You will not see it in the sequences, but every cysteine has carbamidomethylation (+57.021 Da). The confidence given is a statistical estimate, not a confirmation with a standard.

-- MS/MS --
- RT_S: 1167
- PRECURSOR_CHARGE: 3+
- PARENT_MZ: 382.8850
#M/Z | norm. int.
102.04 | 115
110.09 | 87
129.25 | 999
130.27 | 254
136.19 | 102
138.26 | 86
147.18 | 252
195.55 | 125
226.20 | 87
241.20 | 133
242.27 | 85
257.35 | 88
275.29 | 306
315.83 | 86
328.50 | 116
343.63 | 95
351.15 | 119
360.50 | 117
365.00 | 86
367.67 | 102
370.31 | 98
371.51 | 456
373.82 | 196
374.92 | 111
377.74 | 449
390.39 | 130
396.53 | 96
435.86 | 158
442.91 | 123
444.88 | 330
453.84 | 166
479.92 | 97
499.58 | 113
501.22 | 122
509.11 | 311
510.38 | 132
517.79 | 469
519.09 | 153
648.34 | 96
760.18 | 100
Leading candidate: EK(carb)ISKLEEK
Probability: 35%
Not ruled out: another sequence or form (confidence 65%)
Measured neutral mass: 1145.633 Da
Fragment assignments:
147.18,y_1
367.67,y_6++
509.11,y_8++
371.51,b_6++
129.25,y_1-H2O
102.04,a_1

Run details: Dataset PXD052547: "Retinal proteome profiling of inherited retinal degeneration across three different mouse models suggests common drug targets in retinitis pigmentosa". Taxonomy: Mus musculus. Sample details: material: retina; genotype: RhoP23H/WT heterozygous; health: retinitis pigmentosa model (autosomal dominant). Protease: trypsin. MS instrument: Orbitrap Fusion Lumos | fragmentation: HCD. Fragment m/z values are accurate only to about 0.5.